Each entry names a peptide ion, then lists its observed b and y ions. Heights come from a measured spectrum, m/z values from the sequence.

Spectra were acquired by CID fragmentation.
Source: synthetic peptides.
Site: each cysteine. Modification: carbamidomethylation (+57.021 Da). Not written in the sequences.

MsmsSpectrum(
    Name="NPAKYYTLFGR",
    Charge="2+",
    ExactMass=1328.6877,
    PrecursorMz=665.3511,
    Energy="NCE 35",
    mz=[232.140, 297.174, 378.706, 379.209, 411.235, 460.237, 492.293, 524.285, 549.785, 559.803, 574.298, 593.341, 608.330, 737.362, 756.404, 838.409, 919.467, 951.493, 1098.562, 1155.583],
    i=[9.00, 2.00, 1.00, 22.00, 30.00, 3.00, 16.00, 7.00, 1.00, 2.00, 22.00, 38.99, 27.00, 16.00, 64.01, 8.00, 100.00, 12.00, 10.00, 3.00],
    assignment=["y2", "y5^2", "y6^2", "y3", "b4", "y7^2", "y4", "y8^2", "b9^2", "y9^2", "b5", "y5", "y10^2", "b6", "y6", "b7", "y7", "b8", "b9", "b10"]
)

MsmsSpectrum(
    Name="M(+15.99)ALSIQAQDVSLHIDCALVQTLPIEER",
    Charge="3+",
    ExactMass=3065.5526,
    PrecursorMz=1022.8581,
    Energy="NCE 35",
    mz=[304.162, 332.164, 419.196, 433.204, 532.280, 542.803, 546.288, 599.346, 643.341, 731.376, 756.425, 762.398, 772.393, 819.911, 828.935, 857.473, 859.434, 897.464, 899.927, 935.445, 974.461, 985.531, 991.987, 997.522, 1041.522, 1073.530, 1084.600, 1104.570, 1105.551, 1156.075, 1160.562, 1168.599, 1197.684, 1204.118, 1212.617, 1261.143, 1268.721, 1273.646, 1324.689, 1368.205, 1410.705, 1428.752, 1446.728, 1523.789, 1543.778, 1798.846],
    i=[4.00, 7.00, 2.00, 6.00, 4.00, 3.00, 3.00, 2.00, 100.00, 3.00, 41.99, 6.00, 2.00, 5.00, 8.00, 37.01, 4.00, 18.01, 11.00, 21.00, 9.00, 52.00, 36.01, 17.00, 12.00, 9.00, 27.00, 3.00, 35.01, 45.00, 7.00, 9.00, 7.00, 73.00, 50.98, 12.00, 39.99, 2.00, 13.00, 49.00, 3.00, 2.00, 2.00, 2.00, 2.00, 3.00],
    assignment=["y2", "b3", "b4", "y3", "b5", "y9^2", "y4", "y10^2", "y5", "b7", "y6", "b14^2", "y13^2", "b15^2", "y14^2", "y7", "b8", "y15^2", "b16^2", "b17^2", "b9", "y8", "b18^2", "y17^2", "b19^2", "b10", "y9", "y19^2", "b20^2", "b21^2", "b11", "y20^2", "y10", "y21^2", "b22^2", "b23^2", "y11", "b12", "y23^2", "y24^2", "b13", "y12", "b26^2", "b14", "y13", "b16"]
)

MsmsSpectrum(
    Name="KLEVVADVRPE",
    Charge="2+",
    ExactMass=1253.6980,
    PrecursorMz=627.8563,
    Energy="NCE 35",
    mz=[242.186, 245.113, 308.158, 371.229, 393.211, 401.214, 427.753, 470.297, 500.283, 505.803, 507.267, 554.330, 563.809, 569.366, 615.310, 640.403, 686.347, 755.430, 785.415, 884.484, 1010.599, 1013.526, 1126.610],
    i=[2.00, 3.00, 1.00, 8.00, 2.00, 3.00, 2.00, 8.00, 100.00, 5.00, 8.00, 8.00, 2.00, 17.00, 9.00, 6.00, 26.00, 66.99, 30.00, 18.99, 7.00, 18.99, 24.00],
    assignment=["b2", "y2", "y5^2", "b3", "y7^2", "y3", "b8^2", "b4", "y4", "b9^2", "y9^2", "b10^2", "y10^2", "b5", "y5", "b6", "y6", "b7", "y7", "y8", "b9", "y9", "y10"]
)

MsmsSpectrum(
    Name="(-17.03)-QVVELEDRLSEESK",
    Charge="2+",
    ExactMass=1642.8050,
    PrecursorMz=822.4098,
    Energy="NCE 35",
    mz=[310.176, 363.187, 424.727, 439.219, 482.241, 492.230, 546.762, 552.303, 576.798, 579.262, 603.304, 667.825, 681.345, 692.346, 717.360, 749.357, 766.894, 796.372, 848.447, 952.473, 963.474, 1065.557, 1092.517, 1152.589, 1205.601, 1281.632, 1334.643, 1410.675, 1497.707],
    i=[16.00, 8.00, 23.00, 25.00, 14.00, 22.00, 10.00, 11.00, 5.00, 33.01, 79.00, 2.00, 7.00, 12.00, 60.99, 16.00, 26.00, 37.99, 70.02, 24.00, 50.98, 54.00, 46.00, 29.00, 11.00, 56.98, 4.00, 100.00, 26.00],
    assignment=["b3", "y3", "y7^2", "b4", "y8^2", "y4", "y9^2", "b5", "b10^2", "y5", "y10^2", "y11^2", "b6", "y6", "y12^2", "b13^2", "y13^2", "b7", "y7", "b8", "y8", "b9", "y9", "b10", "y10", "b11", "y11", "b12", "b13"]
)

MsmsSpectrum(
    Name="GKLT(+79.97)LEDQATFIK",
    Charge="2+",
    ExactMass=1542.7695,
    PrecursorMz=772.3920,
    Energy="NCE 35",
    mz=[260.197, 299.208, 407.265, 476.243, 480.222, 508.313, 518.739, 532.785, 579.350, 593.306, 623.292, 642.797, 679.834, 699.339, 707.409, 722.348, 743.881, 822.436, 837.375, 951.478, 965.434, 1036.471, 1064.562, 1137.519, 1245.576, 1284.587, 1358.660, 1397.671],
    i=[7.00, 13.00, 18.01, 3.00, 12.00, 27.00, 3.00, 1.00, 13.00, 16.00, 2.00, 6.00, 3.00, 5.00, 58.01, 37.99, 5.00, 52.00, 35.01, 100.00, 5.00, 9.00, 74.02, 7.00, 13.00, 10.00, 16.00, 20.00],
    assignment=["y2", "b3", "y3", "y8^2", "b4", "y4", "b9^2", "y9^2", "y5", "b5", "y10^2", "b11^2", "y11^2", "b12^2", "y6", "b6", "y12^2", "y7", "b7", "y8", "b8", "b9", "y9", "b10", "y10", "b11", "y11", "b12"]
)

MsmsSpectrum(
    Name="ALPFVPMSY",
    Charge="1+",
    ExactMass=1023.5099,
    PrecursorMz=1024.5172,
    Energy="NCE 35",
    mz=[429.250, 497.206, 528.318, 596.275, 625.371, 756.411, 840.396, 843.443],
    i=[4.00, 89.99, 48.00, 10.00, 2.00, 8.00, 100.00, 28.00],
    assignment=["b4", "y4", "b5", "y5", "b6", "b7", "y7", "b8"]
)

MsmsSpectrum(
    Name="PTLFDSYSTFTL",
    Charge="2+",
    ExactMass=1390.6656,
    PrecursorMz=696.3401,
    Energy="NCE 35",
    mz=[233.150, 312.192, 380.218, 459.260, 481.266, 568.298, 574.287, 661.319, 731.361, 818.393, 824.383, 911.415, 933.420, 1012.462, 1080.488, 1159.531, 1260.578],
    i=[20.59, 2.94, 11.76, 7.35, 10.29, 64.68, 25.00, 32.34, 22.06, 11.76, 100.00, 20.59, 8.82, 22.06, 4.41, 51.47, 8.82],
    assignment=["y2", "b3", "y3", "b4", "y4", "y5", "b5", "b6", "y6", "y7", "b7", "b8", "y8", "b9", "y9", "b10", "b11"]
)

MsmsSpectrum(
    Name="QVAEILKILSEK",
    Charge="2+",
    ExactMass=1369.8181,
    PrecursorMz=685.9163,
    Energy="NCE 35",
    mz=[363.187, 476.271, 541.298, 572.353, 589.356, 621.887, 654.382, 717.451, 830.535, 943.619, 1008.645, 1072.661, 1143.698],
    i=[50.00, 33.33, 66.65, 50.00, 50.00, 33.33, 33.33, 66.65, 100.00, 50.00, 16.66, 33.33, 100.00],
    assignment=["y3", "y4", "b5", "y10^2", "y5", "y11^2", "b6", "y6", "y7", "y8", "b9", "y9", "y10"]
)

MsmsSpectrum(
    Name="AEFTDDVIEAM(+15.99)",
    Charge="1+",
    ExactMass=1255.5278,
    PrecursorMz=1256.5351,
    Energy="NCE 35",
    mz=[479.217, 564.230, 578.285, 679.257, 693.312, 778.325, 808.339, 891.409, 909.387, 1020.452, 1056.455, 1091.489],
    i=[11.00, 3.00, 6.00, 6.00, 4.00, 37.01, 3.00, 68.99, 4.00, 68.99, 10.00, 100.00],
    assignment=["y4", "b5", "y5", "b6", "y6", "b7", "y7", "b8", "y8", "b9", "y9", "b10"]
)

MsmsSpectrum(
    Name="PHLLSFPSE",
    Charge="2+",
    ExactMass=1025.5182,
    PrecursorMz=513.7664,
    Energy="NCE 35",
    mz=[148.060, 235.119, 332.145, 348.203, 440.240, 461.287, 479.214, 548.319, 566.246, 679.330, 695.388, 792.414, 879.472],
    i=[3.00, 16.00, 96.00, 6.00, 15.00, 33.01, 36.01, 33.01, 15.00, 7.00, 100.00, 7.00, 25.00],
    assignment=["y1", "b2", "y3", "b3", "b8^2", "b4", "y4", "b5", "y5", "y6", "b6", "y7", "b8"]
)

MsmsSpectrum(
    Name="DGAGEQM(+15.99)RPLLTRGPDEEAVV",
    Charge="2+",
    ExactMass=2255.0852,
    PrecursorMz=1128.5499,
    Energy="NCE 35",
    mz=[798.402, 815.378, 855.915, 913.975, 920.436, 984.958, 1070.010, 1071.489, 1072.527, 1395.748],
    i=[10.53, 2.63, 28.96, 2.63, 5.26, 5.26, 5.26, 100.00, 2.63, 5.26],
    assignment=["b15^2", "y8", "b16^2", "y16^2", "b17^2", "b18^2", "b20^2", "b10", "y10", "y13"]
)

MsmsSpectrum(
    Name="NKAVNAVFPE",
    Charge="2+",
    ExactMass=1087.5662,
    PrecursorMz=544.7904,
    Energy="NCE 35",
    mz=[243.145, 245.113, 314.182, 392.182, 413.251, 422.737, 471.264, 487.769, 491.250, 527.294, 562.287, 598.331, 676.330, 697.399, 775.398, 844.468, 846.436],
    i=[2.00, 62.01, 1.00, 39.99, 22.00, 2.00, 7.00, 2.00, 4.00, 14.00, 2.00, 3.00, 18.01, 40.99, 1.00, 100.00, 9.00],
    assignment=["b2", "y2", "b3", "y3", "b4", "b8^2", "b9^2", "y9^2", "y4", "b5", "y5", "b6", "y6", "b7", "y7", "b8", "y8"]
)